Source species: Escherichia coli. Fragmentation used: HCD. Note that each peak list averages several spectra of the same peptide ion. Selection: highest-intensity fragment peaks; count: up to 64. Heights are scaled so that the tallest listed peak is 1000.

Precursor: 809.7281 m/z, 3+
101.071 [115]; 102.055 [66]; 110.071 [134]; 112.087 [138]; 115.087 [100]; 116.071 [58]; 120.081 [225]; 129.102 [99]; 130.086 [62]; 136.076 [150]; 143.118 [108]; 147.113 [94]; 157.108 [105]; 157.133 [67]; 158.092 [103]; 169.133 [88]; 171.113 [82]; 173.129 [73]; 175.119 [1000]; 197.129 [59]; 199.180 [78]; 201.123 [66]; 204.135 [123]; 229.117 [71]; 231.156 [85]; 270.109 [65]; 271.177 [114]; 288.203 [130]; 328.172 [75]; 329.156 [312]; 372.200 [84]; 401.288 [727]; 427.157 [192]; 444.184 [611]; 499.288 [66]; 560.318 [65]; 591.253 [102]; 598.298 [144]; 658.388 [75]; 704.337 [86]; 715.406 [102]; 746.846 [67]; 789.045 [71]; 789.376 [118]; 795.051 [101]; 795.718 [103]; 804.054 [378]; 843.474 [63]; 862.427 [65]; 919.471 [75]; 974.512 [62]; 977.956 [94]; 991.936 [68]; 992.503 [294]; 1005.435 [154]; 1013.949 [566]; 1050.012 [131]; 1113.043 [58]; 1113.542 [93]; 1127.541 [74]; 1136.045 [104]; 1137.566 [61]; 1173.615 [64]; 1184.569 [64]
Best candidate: RGDDFITLNAEQAMQGAADILR with a sodium ion in place of a proton (+21.982 Da) (unlocalised)
Match confidence: 0.99
Alternatives: none
Protein: NADH-quinone oxidoreductase subunit G (nuoG, P33602) | Residues: 286-307
Assignments: 175.119: y(1) | 288.203: y(2) | 401.288: y(3) | 658.388: y(6) | 715.406: y(7) | 843.474: y(8) | 974.512: y(9) | 1173.615: y(11) | 862.427: y(16)++ | 992.503: y(18)++ | 1050.012: y(19)++ | 1136.045: y(21)++ | 329.156: b(3) | 444.184: b(4) | 591.253: b(5) | 704.337: b(6) | 1013.949: b(19)++ | 157.108: y(1)-H2O | 158.092: y(1)-NH3 | 271.177: y(2)-NH3 | 499.288: y(4)-NH3 | 746.846: y(14)-NH3++ | 1127.541: y(21)-NH3++ | 427.157: b(4)-NH3 | 1005.435: b(19)-NH3++ | 804.054: precursor-NH3+++ | 201.123: internal-DI-CO | 229.117: internal-DI | 101.071: imm. Q | 112.087: imm. R-NH3 | 120.081: imm. F